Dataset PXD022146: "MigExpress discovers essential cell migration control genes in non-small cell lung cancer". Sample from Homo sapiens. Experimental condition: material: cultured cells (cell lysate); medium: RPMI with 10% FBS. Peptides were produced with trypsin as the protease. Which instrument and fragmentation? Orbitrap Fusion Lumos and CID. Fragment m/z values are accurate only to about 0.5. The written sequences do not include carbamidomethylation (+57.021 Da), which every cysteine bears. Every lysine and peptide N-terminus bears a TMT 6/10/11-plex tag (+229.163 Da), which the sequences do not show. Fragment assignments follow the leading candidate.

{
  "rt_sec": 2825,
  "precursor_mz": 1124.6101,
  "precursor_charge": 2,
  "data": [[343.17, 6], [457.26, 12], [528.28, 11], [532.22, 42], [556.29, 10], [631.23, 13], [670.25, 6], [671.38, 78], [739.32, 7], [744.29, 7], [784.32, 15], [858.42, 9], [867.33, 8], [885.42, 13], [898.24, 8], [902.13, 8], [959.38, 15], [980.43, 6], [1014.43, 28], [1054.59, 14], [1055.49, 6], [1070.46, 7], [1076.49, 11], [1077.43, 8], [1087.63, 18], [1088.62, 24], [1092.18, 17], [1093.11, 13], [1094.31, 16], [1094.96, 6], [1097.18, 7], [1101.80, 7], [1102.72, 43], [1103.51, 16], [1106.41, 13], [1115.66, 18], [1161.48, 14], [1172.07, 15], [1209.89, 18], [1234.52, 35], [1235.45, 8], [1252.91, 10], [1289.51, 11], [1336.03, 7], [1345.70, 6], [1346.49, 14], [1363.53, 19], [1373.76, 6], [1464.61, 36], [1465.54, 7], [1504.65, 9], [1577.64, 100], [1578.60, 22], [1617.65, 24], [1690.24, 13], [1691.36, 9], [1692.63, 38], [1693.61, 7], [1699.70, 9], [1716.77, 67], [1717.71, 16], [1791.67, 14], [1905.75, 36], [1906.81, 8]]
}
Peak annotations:
b1 343.17
b2 457.26
a3 528.28
y4 532.22
b3 556.29
y5 631.23
b4 671.38
y6 744.29
b5 784.32
y7 858.42
b6-H2O 867.33
b6 885.42
y8 959.38
b7 1014.43
y9-NH3 1070.46
y9 1087.63
precursor-H2O++ 1115.66
b8 1161.48
y10 1234.52
y10 isotope 1235.45
b9 1289.51
y11-H2O 1345.70
y11-NH3 1346.49
y11 1363.53
b10-NH3 1373.76
y12 1464.61
y12 isotope 1465.54
b11 1504.65
y13 1577.64
y13 isotope 1578.60
b12 1617.65
y14 1692.63
y14 isotope 1693.61
b13-NH3 1699.70
b13 1716.77
b13 isotope 1717.71
y15 1791.67
y16 1905.75
y16 isotope 1906.81
Peptide call: LNVDLTEFQTNLVPYPR
Confidence in the match: 90%
Mods: only the fixed ones | Monoisotopic mass: 2247.2102 Da | Intensity explained: 73% | Bond coverage: 13 of 16 | Termini: one end was not made by the enzyme | Stretches of unproven order: P14-R17